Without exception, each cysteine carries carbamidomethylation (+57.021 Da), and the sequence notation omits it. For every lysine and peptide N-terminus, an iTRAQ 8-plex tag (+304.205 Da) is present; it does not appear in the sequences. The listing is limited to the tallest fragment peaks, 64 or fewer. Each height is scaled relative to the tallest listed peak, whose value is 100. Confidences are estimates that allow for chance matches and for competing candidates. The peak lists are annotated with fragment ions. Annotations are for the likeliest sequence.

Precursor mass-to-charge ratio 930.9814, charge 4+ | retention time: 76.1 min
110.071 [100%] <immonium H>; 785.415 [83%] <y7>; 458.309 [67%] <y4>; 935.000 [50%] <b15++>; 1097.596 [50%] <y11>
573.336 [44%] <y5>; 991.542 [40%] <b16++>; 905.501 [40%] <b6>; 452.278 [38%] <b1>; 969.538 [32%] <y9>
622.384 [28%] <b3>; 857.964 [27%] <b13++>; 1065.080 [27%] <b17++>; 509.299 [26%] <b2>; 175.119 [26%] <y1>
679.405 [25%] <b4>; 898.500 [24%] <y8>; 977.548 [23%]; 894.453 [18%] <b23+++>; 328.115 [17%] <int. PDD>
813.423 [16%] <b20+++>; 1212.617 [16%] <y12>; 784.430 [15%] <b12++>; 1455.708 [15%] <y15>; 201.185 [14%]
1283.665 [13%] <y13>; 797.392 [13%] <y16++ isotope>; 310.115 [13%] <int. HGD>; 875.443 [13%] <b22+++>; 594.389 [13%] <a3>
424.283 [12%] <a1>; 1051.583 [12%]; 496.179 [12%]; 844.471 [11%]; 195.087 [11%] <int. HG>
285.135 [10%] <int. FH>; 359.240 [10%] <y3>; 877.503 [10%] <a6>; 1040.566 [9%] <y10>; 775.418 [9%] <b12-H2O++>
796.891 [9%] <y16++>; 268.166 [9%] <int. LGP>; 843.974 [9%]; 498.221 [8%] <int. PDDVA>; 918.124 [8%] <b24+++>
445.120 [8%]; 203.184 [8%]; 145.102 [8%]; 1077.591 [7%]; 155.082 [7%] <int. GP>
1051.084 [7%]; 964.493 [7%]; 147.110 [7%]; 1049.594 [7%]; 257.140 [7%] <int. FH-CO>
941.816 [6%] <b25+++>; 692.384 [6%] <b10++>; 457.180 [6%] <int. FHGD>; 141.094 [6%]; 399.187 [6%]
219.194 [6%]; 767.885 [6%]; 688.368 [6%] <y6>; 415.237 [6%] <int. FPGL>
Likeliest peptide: FGLGPEPPRQPSFPGLFHGDADGAALPDDVALR, probability 99%
Matched intensity: 86%
Bonds covered: 24 of 32
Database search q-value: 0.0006
Protein: Acyl-coenzyme A diphosphatase NUDT19 (Nudt19, Q6AYD9)
Protein positions: 74-106

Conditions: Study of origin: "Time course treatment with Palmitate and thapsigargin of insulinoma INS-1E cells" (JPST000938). Sample organism: Rattus rattus. Conditions of this sample: material: INS-1E insulinoma cells; strain: INS-1E. Proteolytic enzyme: trypsin. The instrument was LTQ Orbitrap Velos, and the fragmentation method was HCD.